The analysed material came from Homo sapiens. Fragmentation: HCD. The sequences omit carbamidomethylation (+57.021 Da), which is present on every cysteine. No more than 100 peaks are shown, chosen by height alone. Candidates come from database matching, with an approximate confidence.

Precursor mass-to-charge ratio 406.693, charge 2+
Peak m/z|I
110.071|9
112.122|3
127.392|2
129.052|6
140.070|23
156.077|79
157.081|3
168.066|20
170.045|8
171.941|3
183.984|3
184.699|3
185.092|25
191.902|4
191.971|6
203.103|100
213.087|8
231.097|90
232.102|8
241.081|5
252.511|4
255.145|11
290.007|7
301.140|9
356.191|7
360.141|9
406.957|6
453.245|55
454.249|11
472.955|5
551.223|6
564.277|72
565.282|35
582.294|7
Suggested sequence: TEEPTVH 98%
Modified residues: none | Elemental formula: C34H53N9O14 | Calculated monoisotopic mass: 811.3712 Da | Matched intensity: 77% | Protein: Cilia- and flagella-associated protein 36 (CFAP36, Q96G28) | Protein's organism: Homo sapiens | Residues the ladder does not order: T1-E2
Assigned peaks:
110.07 imm. H
156.08 y1
157.08 y1 M+1
203.10 a2
213.09 b2-H2O
231.10 b2
232.10 b2 M+1
255.15 y2
356.19 y3
360.14 b3
453.25 y4
454.25 y4 M+1
564.28 y5-H2O
565.28 y5-H2O M+1
582.29 y5